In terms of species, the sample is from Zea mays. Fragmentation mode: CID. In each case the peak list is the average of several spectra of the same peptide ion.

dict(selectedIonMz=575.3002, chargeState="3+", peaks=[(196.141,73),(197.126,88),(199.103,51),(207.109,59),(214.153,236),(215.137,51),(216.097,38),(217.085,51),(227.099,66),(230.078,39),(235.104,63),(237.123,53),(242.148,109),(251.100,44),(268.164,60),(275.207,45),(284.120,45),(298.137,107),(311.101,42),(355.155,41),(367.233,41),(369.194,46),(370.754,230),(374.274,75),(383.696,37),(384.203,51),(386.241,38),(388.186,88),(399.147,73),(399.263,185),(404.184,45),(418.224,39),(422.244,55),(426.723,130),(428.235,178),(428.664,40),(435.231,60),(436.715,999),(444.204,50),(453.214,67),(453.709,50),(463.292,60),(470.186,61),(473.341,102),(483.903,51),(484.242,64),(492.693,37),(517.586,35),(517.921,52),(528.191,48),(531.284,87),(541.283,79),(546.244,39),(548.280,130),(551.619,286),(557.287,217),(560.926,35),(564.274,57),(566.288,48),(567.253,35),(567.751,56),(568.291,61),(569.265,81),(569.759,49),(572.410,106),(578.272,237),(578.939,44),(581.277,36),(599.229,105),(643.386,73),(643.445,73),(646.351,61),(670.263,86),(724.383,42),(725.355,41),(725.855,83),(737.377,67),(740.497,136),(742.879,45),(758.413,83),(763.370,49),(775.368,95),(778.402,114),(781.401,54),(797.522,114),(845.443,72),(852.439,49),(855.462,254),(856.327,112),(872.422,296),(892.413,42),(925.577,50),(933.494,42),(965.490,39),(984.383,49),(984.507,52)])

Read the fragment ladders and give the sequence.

Since the precursor at m/z 575.3002 has charge 3+, its neutral mass is 1722.879 Da.

y fragments, read from the C-terminus, starting with one water and one proton (19.018):
y2 275.207: +256.189 = a gap consistent with K + K
y3 374.274: +99.067 = V
y4 473.341: +99.067 = V
y5 572.410: +99.069 = V
y6 643.445: +71.035 = A
y7 740.497: +97.052 = P
y8 797.522: +57.025 = G
y 925.577: +128.055 = possibly Q, or A + G (order not shown)
Delta mass, final y ion to intact peptide (MH+): 798.31 = an unread stretch

Starting from a proton (1.007), the b series reads from the N-terminus:
b 355.155: +354.148 = an unread stretch
b 470.186: +115.031 = D
b 599.229: +129.043 = E
b 670.263: +71.034 = A
b 856.327: +186.064 = possibly W, or A + D, or E + G (order not shown)
b 984.383: +128.056 = possibly Q, or A + G (order not shown)

b 670.263 plus y 925.577 differs from the neutral mass plus two protons by 129.05 = E
b 856.327 plus y 925.577 differs from the neutral mass plus two protons by 57.01 = G
b 856.327 plus y 797.522 differs from the neutral mass plus two protons by 71.04 = A

So far the sequence reads [354.148]DEAEGAGPAVVV[256.189], with masses in place of the unread parts.

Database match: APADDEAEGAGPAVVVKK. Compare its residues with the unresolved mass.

- APAD: calculated 354.154, observed 354.148
- KK: calculated 256.190, observed 256.189
The peptide's calculated mass is 1722.879 Da.

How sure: high
Fragment ions:
m/z 268.164: PAV internal
m/z 275.207: y2+
m/z 284.120: PAD internal
m/z 355.155: b4+
m/z 367.233: PAVV internal
m/z 370.754: y7++
m/z 374.274: y3+
m/z 399.147: PADD internal
m/z 399.263: y8++
m/z 463.292: y10++
m/z 470.186: b5+
m/z 473.341: y4+
m/z 528.191: PADDE internal
m/z 551.619: y17+++
m/z 572.410: y5+
m/z 599.229: b6+
m/z 643.445: y6+
m/z 670.263: b7+
m/z 740.497: y7+
m/z 742.879: y15++
m/z 778.402: y16++
m/z 797.522: y8+
m/z 856.327: b9+
m/z 925.577: y10+
m/z 984.383: b11+